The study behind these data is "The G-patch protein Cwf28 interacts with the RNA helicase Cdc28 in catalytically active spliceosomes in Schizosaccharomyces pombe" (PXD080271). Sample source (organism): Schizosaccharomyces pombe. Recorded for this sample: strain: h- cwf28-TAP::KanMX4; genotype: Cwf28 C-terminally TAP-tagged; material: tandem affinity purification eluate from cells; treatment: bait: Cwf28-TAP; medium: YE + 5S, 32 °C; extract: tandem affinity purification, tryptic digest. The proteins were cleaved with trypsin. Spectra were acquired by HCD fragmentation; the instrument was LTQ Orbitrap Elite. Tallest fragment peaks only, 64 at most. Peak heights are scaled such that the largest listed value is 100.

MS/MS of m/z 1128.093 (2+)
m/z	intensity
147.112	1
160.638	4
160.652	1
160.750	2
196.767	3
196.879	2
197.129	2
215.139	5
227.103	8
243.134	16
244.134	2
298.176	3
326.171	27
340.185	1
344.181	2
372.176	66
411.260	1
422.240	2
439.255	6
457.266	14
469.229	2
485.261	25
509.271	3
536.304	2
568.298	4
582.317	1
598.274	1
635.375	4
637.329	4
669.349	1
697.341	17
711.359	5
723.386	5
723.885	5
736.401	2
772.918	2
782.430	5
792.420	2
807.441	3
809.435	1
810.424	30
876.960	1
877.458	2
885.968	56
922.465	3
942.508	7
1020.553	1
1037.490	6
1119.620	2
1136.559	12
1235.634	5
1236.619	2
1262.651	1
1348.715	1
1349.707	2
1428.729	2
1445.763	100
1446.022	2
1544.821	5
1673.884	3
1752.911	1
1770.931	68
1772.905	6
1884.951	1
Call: IEEIPEVPLVVDDAVQSFQK - very high, 99%
PTMs: none; Chemical formula: C102H163N23O34; Matched intensity: 90%; Neutral mass: 2254.171 Da; Residues the ladder does not order: I1-E2, F18-Q19
Ion assignments:
147.112	1	y1
160.638	4	unknown
160.652	1	unknown
160.750	2	unknown
196.767	3	unknown
196.879	2	unknown
197.129	2	internal VP
215.139	5	a2
227.103	8	internal PE
243.134	16	b2
244.134	2	unknown
298.176	3	unknown
326.171	27	internal PEV
340.185	1	internal EIP
344.181	2	a3
372.176	66	b3
411.260	1	unknown
422.240	2	y3
439.255	6	internal IPEV
457.266	14	a4
469.229	2	internal EEIP
485.261	25	b4
509.271	3	y4
536.304	2	internal PEVPL
568.298	4	unknown
582.317	1	b5
598.274	1	unknown
635.375	4	internal PEVPLV
637.329	4	y5
669.349	1	unknown
697.341	17	unknown
711.359	5	b6
723.386	5	y13^2+
723.885	5	y13^2+ isotope
736.401	2	y6
772.918	2	y14^2+
782.430	5	a7
792.420	2	b7-18
807.441	3	y7
809.435	1	unknown
810.424	30	b7
876.960	1	y16-18^2+
877.458	2	y16-17^2+
885.968	56	y16^2+
922.465	3	y8
942.508	7	y17^2+
1020.553	1	b9
1037.490	6	y9
1119.620	2	b10
1136.559	12	y10
1235.634	5	y11
1236.619	2	unknown
1262.651	1	unknown
1348.715	1	y12
1349.707	2	y12 isotope
1428.729	2	y13-17
1445.763	100	y13
1446.022	2	unknown
1544.821	5	y14
1673.884	3	y15
1752.911	1	y16-18
1770.931	68	y16
1772.905	6	unknown
1884.951	1	unknown